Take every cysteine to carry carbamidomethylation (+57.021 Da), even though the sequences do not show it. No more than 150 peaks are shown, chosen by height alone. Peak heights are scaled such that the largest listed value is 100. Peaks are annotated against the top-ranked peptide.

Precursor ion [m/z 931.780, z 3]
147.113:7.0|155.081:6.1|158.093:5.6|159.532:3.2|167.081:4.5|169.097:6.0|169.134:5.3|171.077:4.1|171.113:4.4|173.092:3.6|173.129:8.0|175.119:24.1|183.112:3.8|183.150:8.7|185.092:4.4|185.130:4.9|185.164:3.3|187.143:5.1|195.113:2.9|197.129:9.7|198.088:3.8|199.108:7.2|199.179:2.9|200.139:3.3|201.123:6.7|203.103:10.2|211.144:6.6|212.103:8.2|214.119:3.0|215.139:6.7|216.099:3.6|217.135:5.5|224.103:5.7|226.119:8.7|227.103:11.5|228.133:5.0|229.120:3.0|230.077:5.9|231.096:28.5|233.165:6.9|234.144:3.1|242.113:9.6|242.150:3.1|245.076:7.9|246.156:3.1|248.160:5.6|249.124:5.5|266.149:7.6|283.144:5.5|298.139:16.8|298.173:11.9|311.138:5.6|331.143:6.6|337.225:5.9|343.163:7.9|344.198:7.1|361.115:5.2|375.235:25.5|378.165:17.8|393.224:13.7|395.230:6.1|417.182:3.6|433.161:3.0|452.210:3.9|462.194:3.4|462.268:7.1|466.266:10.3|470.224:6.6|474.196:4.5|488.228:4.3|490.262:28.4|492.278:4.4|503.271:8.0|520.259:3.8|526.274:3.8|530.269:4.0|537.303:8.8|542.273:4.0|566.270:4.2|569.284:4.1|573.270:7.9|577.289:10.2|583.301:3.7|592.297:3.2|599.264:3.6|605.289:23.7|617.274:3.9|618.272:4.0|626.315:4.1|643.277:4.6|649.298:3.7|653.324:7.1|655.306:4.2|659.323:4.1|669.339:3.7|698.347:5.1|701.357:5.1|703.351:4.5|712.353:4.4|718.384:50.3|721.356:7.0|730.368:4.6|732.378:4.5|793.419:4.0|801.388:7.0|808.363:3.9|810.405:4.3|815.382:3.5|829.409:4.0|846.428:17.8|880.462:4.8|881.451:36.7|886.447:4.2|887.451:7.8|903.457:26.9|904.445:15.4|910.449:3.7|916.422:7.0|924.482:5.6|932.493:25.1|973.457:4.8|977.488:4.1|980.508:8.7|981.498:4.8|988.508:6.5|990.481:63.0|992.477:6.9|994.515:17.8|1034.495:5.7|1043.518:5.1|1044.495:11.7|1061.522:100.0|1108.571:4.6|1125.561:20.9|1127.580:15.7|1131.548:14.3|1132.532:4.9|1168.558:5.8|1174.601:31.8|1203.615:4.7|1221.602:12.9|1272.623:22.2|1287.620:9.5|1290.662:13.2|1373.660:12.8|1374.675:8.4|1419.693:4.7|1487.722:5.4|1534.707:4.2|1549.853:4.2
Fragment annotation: 175.119 [y1], 375.235 [y3], 490.262 [y4], 605.289 [y5], 718.384 [y6], 846.428 [y7], 903.457 [y8], 990.481 [y9], 1061.522 [y10], 1174.601 [y11], 653.324 [y12++], 1419.693 [y13], 1534.707 [y14], 488.228 [b5], 617.274 [b6], 730.368 [b7], 801.388 [b8], 916.422 [b9], 158.093 [y1-NH3], 701.357 [y6-NH3], 829.409 [y7-NH3], 973.457 [y9-NH3], 1043.518 [y10-H2O], 1044.495 [y10-NH3], 1287.620 [y12-H2O], 242.113 [b3-H2O], 470.224 [b5-H2O], 599.264 [b6-H2O], 712.353 [b7-H2O], 173.129 [int SI-CO], 183.112 [int SI-H2O], 185.130 [int IA], 187.143 [int TL-CO], 197.129 [int TL-H2O], 198.088 [int ASG-H2O], 201.123 [int SI], 215.139 [int TL], 216.099 [int ASG], 229.120 [int LD], 230.077 [int DN], 242.150 [int QL], 245.076 [int DE], 343.163 [int LDN], 344.198 [int MVL], 361.115 [int DNM], 417.182 [int ADMV]
Interpretation: ASTLDEIADMVLDNMIASGQLDDSIR - very strong
PTMs: none
Calculated mass: 2792.3208 Da
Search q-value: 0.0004
Observed mass: 2792.318 Da
Residues the ladder does not order: A1-D5, M10-L12, S24-I25

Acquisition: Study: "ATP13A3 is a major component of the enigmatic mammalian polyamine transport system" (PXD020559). The sample derives from Cricetulus griseus. Experimental condition: strain: CHO cells; material: cells; extract: membrane fraction. The digestion used trypsin. Instrument used: Q Exactive HF. Multiply charged fragments may be listed at their singly charged m/z, since the data were charge-deconvoluted.